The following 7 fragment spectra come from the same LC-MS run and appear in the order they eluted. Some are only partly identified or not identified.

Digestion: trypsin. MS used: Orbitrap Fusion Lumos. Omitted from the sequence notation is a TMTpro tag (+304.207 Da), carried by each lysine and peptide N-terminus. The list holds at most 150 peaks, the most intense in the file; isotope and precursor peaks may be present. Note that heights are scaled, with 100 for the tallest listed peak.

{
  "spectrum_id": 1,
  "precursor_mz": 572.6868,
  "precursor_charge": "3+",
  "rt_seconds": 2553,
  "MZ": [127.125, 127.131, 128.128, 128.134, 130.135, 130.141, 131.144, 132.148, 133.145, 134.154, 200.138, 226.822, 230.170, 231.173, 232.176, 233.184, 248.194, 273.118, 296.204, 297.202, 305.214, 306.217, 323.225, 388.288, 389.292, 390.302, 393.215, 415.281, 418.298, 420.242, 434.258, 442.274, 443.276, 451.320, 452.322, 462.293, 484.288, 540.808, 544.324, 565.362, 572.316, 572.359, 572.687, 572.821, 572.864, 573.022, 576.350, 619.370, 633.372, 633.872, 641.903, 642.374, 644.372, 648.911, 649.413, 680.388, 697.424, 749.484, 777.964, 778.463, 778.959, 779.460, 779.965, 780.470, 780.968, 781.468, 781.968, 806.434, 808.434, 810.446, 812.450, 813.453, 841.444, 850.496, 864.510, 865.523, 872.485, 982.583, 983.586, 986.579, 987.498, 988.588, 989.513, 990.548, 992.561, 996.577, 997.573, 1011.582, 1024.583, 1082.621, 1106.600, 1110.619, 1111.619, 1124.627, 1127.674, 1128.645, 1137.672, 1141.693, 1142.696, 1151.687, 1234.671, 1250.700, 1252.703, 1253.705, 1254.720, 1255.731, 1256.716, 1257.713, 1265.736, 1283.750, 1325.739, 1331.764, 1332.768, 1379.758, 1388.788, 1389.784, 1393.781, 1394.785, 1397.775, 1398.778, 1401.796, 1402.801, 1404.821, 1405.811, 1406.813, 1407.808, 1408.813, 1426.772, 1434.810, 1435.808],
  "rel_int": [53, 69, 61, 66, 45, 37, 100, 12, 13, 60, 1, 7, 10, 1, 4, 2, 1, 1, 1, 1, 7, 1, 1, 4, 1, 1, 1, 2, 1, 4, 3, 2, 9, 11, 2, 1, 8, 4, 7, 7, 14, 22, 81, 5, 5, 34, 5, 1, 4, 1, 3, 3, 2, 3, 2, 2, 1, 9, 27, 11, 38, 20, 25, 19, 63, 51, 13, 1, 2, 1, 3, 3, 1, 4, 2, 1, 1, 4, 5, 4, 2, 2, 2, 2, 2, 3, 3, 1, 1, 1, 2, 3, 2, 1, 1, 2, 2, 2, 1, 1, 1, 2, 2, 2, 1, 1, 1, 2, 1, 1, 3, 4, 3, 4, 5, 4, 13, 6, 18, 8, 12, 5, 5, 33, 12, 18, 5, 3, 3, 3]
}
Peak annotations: 131.14 reporter ion; 572.69 p+++; 127.13 reporter ion; 128.13 reporter ion; 128.13 reporter ion; 134.15 reporter ion; 127.13 reporter ion; 130.14 reporter ion; 130.14 reporter ion; 573.02 p+++ iso1; 133.15 reporter ion; 132.15 reporter ion; 451.32 y1; 305.21 intact tag; 565.36 y2; 576.35 b5++; 633.37 b6++; 850.50 y5; 434.26 b1; 641.90 y6++; 680.39 y3; 452.32 y1 iso1; 1265.74 b6; 1151.69 b5; 462.29 b3++; 633.87 b6++ iso1; 306.22 intact tag iso1
Top hit: EKGLDNK
P(correct): 0.90

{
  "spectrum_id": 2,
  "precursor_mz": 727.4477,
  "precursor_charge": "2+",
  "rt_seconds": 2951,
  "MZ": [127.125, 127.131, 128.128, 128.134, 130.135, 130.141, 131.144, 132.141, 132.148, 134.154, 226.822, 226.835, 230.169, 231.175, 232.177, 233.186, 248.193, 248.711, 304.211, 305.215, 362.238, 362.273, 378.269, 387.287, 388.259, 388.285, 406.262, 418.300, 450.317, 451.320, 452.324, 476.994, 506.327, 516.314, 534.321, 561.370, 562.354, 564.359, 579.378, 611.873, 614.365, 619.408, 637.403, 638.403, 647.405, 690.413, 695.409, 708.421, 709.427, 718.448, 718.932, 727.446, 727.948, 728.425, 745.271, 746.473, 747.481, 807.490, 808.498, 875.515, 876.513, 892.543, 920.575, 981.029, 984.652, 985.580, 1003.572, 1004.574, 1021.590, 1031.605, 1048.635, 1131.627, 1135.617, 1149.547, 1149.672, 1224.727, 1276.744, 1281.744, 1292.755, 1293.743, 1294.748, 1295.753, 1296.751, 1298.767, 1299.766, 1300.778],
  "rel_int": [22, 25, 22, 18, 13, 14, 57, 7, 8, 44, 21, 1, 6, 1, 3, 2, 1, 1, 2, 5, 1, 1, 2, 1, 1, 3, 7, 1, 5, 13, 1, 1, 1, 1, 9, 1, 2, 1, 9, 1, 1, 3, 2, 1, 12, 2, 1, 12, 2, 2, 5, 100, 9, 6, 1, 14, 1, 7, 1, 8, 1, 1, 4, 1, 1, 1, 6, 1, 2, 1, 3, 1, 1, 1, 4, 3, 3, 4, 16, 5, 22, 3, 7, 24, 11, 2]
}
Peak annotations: 727.45 p++; 131.14 reporter ion; 134.15 reporter ion; 127.13 reporter ion; 128.13 reporter ion; 127.13 reporter ion; 128.13 reporter ion; 746.47 b4; 130.14 reporter ion; 451.32 y1; 130.14 reporter ion; 708.42 y3; 647.41 b3; 534.32 b2; 727.95 p++ iso1; 579.38 y2; 875.52 b5; 132.15 reporter ion; 132.14 reporter ion; 406.26 b1; 807.49 y4; 1003.57 b6; 305.22 intact tag; 718.93 p-NH3++; 920.58 y5; 619.41 a3; 1048.64 y6; 718.45 p-H2O++; 690.41 y3-H2O; 562.35 y2-NH3; 709.43 y3 iso1; 378.27 a1; 876.51 b5 iso1; 1004.57 b6 iso1; 747.48 b4 iso1; 1031.61 y6-NH3; 452.32 y1 iso1; 561.37 y2-H2O; 516.31 b2-H2O; 506.33 a2; 808.50 y4 iso1
Top hit: TQLVEQK
P(correct): 0.99

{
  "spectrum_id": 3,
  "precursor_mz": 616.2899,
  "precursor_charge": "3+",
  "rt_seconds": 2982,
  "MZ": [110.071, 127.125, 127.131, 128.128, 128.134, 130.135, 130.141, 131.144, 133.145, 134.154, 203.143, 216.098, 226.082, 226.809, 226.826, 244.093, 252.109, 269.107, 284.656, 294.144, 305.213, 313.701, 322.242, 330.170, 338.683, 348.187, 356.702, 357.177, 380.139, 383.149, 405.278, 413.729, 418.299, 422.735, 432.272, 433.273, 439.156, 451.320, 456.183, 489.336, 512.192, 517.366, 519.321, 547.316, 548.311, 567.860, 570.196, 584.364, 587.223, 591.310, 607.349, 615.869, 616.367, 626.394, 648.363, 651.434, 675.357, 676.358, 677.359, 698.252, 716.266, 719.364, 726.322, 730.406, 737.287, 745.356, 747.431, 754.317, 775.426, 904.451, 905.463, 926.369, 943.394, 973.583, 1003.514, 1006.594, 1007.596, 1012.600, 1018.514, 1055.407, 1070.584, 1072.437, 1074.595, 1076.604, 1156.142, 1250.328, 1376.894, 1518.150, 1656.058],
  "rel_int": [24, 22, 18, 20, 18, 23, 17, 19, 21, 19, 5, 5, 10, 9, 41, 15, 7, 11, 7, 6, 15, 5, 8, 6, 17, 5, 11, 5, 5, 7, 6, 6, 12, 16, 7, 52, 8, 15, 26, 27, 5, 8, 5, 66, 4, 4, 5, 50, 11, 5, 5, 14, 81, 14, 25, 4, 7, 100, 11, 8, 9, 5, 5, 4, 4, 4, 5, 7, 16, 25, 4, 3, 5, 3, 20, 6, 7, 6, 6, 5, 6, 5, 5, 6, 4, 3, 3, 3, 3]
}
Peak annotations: 676.36 b3; 547.32 b2; 433.27 b1; 456.18 y4; 648.36 a3; 110.07 imm H; 130.14 reporter ion; 127.13 reporter ion; 133.15 reporter ion; 128.13 reporter ion; 134.15 reporter ion; 131.14 reporter ion; 127.13 reporter ion; 128.13 reporter ion; 130.14 reporter ion; 775.43 b4; 305.21 intact tag; 244.09 internal-NE; 269.11 internal-MH; 677.36 b3 iso1; 587.22 y5; 226.08 internal-NE-H2O; 716.27 y6; 439.16 y4-NH3; 698.25 y6-H2O; 252.11 internal-HN; 383.15 internal-MHN; 405.28 a1; 1018.51 b6; 747.43 a4; 943.39 y8; 1055.41 y9-NH3; 357.18 internal-ENL; 570.20 y5-NH3; 216.10 internal-NE-CO; 512.19 internal-EMHN; 519.32 a2; 1072.44 y9; 926.37 y8-NH3
Top hit: QNEVENLEMHNEG
P(correct): 0.99

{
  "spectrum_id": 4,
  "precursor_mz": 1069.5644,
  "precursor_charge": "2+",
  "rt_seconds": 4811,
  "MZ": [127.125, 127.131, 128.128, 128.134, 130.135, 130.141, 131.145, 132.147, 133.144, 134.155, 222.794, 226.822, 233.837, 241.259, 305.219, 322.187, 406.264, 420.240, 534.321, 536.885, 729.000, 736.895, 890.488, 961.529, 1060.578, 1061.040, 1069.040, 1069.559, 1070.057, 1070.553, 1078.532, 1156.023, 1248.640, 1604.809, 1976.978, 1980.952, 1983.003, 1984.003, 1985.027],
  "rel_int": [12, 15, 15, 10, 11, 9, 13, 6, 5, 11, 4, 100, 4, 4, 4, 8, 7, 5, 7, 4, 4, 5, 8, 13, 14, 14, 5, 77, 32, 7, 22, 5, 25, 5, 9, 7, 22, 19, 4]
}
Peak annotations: 1069.56 p++; 1070.06 p++ iso1; 1248.64 y11; 1078.53 y9; 128.13 reporter ion; 127.13 reporter ion; 1061.04 p-NH3++; 131.15 reporter ion; 961.53 b6; 127.13 reporter ion; 130.14 reporter ion; 134.16 reporter ion; 128.13 reporter ion; 130.14 reporter ion; 890.49 b5; 322.19 y2; 534.32 b2; 1070.55 p++ iso2; 406.26 b1; 132.15 reporter ion; 133.14 reporter ion; 1604.81 y14
Top hit: TQLQDAVPMTLGQEFR
P(correct): 0.90

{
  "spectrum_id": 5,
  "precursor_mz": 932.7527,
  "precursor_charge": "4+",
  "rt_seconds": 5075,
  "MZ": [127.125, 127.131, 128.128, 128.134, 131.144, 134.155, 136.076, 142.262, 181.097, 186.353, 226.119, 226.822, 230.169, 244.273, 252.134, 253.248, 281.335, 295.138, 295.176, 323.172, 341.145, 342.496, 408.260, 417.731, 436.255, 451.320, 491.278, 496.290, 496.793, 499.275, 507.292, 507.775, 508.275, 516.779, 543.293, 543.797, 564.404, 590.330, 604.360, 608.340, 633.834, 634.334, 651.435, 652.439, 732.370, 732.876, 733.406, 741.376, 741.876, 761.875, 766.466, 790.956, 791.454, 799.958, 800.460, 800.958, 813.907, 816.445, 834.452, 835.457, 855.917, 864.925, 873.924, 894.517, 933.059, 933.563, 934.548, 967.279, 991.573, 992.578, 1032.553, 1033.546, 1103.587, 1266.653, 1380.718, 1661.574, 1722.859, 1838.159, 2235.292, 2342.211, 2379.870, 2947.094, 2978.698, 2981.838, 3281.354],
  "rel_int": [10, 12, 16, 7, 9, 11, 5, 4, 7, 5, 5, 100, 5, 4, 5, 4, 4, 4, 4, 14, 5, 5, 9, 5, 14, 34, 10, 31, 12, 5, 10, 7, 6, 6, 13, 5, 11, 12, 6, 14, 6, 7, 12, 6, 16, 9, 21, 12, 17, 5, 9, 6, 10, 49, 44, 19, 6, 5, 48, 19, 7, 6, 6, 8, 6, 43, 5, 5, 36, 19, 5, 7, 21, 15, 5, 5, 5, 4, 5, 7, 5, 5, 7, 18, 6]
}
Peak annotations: 799.96 y14++; 834.45 b5; 800.46 y14++ iso1; 991.57 y7; 451.32 y1; 496.29 y7++; 733.41 b4; 1103.59 b8; 992.58 y7 iso1; 835.46 b5 iso1; 800.96 y14++ iso2; 128.13 reporter ion; 1266.65 b9; 323.17 internal-PPGA; 436.26 internal-PPGAI; 496.79 y7++ iso1; 651.44 y3; 127.13 reporter ion; 134.16 reporter ion; 564.40 y2; 791.45 y14-H2O++ iso1; 127.13 reporter ion; 491.28 b2; 507.29 internal-PPGAIA; 131.14 reporter ion; 766.47 y4; 894.52 y6; 128.13 reporter ion; 604.36 b3; 652.44 y3 iso1; 790.96 y14-H2O++; 226.12 internal-PGA; 136.08 imm Y; 816.45 b5-H2O; 252.13 internal-PPG; 341.15 internal-PGAD; 1032.55 b7
Top hit: ADLETPTAYNTYTITGLPPGAIATPGADSLK
P(correct): 0.99

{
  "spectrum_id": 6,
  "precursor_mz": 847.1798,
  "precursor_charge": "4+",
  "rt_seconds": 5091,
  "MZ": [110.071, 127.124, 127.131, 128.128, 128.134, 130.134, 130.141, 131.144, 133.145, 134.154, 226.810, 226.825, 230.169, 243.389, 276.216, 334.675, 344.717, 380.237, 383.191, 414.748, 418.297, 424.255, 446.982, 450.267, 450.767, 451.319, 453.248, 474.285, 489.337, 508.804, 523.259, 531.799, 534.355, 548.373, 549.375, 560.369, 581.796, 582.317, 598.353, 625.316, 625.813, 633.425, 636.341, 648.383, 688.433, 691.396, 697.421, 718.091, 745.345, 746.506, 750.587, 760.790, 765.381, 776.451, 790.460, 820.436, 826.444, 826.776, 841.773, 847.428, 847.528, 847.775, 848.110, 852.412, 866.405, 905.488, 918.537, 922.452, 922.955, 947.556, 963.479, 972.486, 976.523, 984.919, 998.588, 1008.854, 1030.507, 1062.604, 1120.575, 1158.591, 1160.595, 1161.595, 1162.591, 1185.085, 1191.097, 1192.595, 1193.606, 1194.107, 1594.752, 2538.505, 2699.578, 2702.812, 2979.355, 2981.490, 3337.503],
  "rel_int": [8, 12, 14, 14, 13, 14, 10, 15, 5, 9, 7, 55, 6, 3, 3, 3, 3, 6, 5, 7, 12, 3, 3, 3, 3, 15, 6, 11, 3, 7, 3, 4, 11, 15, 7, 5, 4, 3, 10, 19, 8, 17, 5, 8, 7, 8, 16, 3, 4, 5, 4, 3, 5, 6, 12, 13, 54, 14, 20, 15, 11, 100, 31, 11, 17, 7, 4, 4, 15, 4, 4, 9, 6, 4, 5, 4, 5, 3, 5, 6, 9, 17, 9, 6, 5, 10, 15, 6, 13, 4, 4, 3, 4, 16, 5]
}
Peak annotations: 1161.60 y10; 131.14 reporter ion; 130.13 reporter ion; 127.13 reporter ion; 128.13 reporter ion; 128.13 reporter ion; 127.12 reporter ion; 130.14 reporter ion; 134.15 reporter ion; 1162.59 y10 iso1; 688.43 b5; 636.34 y5; 560.37 b3; 765.38 y6; 998.59 b9-H2O; 133.15 reporter ion; 383.19 y6++; 745.35 y13-NH3++; 523.26 y4; 489.34 b2
Top hit: AIAAGASAVM(ox)VGSMLAGTEESPGEIELYQGR
P(correct): 0.55
Not ruled out: AIAAGASAVMVGSM(ox)LAGTEESPGEIELYQGR (0.05)
Probably co-isolated: ITEQEAQEM(ox)VDHLVM(ox)K/3 at m/z 847.78, with 451.32 y1; 598.35 y2; 648.38 b3; 697.42 y3; 905.49 b5; 947.56 y5; 976.52 b6; 1594.75 b11

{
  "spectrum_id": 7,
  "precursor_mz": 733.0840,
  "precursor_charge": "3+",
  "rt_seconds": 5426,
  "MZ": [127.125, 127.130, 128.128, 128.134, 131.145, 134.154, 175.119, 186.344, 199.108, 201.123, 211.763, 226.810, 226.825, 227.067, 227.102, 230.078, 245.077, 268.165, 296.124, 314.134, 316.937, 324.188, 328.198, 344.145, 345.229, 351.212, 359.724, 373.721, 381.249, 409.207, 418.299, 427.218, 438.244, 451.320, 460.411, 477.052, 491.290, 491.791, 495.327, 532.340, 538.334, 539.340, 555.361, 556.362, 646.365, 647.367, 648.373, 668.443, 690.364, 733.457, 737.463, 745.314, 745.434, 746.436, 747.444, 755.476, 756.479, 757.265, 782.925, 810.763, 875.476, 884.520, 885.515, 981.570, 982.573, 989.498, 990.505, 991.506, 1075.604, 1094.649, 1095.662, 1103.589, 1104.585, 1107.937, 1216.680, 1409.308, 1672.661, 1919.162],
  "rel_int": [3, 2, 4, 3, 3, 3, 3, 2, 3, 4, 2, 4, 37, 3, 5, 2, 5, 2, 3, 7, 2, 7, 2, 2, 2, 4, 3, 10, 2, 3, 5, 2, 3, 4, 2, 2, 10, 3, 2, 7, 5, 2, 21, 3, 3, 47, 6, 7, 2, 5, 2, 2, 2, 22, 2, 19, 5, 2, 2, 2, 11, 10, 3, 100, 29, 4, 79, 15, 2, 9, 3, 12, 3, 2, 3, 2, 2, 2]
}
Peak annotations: 981.57 y9; 990.51 b6; 647.37 b3; 982.57 y9 iso1; 746.44 b4; 555.36 y5; 755.48 y7; 991.51 b6 iso1; 1103.59 b7; 875.48 b5; 491.29 y9++; 884.52 y8; 1094.65 y10; 532.34 b2; 314.13 internal-PES; 668.44 y6; 648.37 b3 iso1; 227.10 internal-PE; 756.48 y7 iso1; 418.30 b1; 538.33 y5-NH3; 245.08 internal-ED; 128.13 reporter ion; 201.12 internal-SL; 296.12 internal-PES-H2O; 127.13 reporter ion; 128.13 reporter ion; 556.36 y5 iso1; 131.15 reporter ion; 227.07 internal-ED-H2O; 491.79 y9++ iso1; 199.11 internal-PE-CO; 1095.66 y10 iso1; 1216.68 b8; 1104.59 b7 iso1; 134.15 reporter ion; 175.12 y1; 737.46 y7-H2O; 344.15 internal-DVE; 328.20 y3-NH3; 127.13 reporter ion; 268.17 internal-PLG; 427.22 internal-LPES; 747.44 b4 iso1; 381.25 internal-LPLG; 539.34 y5-NH3 iso1; 230.08 internal-ND
Top hit: LNDVEDILPESLPLGIR
P(correct): 0.99